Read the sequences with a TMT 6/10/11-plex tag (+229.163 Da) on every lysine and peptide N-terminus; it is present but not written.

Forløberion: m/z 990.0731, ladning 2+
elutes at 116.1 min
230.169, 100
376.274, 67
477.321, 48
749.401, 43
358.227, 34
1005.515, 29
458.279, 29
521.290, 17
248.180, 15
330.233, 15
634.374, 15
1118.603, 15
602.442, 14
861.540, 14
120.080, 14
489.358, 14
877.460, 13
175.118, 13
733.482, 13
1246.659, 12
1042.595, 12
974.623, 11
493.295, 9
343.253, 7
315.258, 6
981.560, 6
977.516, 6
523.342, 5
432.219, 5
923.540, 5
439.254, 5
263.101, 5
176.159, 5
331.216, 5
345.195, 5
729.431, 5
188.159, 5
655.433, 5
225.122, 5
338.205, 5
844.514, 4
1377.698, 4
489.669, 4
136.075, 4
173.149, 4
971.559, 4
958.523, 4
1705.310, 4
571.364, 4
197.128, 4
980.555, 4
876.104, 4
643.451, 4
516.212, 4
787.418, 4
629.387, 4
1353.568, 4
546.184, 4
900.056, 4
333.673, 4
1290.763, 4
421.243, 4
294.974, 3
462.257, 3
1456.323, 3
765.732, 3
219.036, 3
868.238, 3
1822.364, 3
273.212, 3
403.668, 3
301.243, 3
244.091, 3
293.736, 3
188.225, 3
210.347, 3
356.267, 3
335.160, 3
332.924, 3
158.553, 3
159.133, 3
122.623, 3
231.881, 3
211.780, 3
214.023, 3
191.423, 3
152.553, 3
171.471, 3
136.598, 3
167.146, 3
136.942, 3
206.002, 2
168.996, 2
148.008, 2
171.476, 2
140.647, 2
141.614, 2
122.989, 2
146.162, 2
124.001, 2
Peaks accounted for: y1+ 376.274, y2+ 489.358, y3+ 602.442, y4+ 733.482, y5+ 861.540, y6+ 974.623, b1+ 358.227, b2+ 521.290, b3+ 634.374, b4+ 749.401, b5+ 877.460, b6+ 1005.515, b7+ 1118.603, b8+ 1246.659, b9+ 1377.698, y5-NH3+ 844.514, a1+ 330.233, a2+ 493.295, a6+ 977.516, prec-NH3++ 981.560, int DQ 244.091, imm(Y) 136.075, tag ion 230.169
Best hit: QYLDQQIQMLIK
Posterior probability: 99%
Other candidates: none found
Modifications: only the fixed ones
Theoretical neutral mass: 1978.1327 Da
Mass error: -0.5 ppm
Bond coverage: 11 of 11
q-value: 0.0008

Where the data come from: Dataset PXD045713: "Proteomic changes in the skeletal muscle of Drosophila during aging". The origin of the sample is Drosophila melanogaster. Sample conditions: run type: fraction series; strain: w1118; material: thorax (skeletal muscle), male; mixed conditions: age 1 week and 8 weeks; fraction: 4. Proteolytic enzyme: trypsin. Fragment spectra were generated by HCD and measured on Orbitrap Fusion.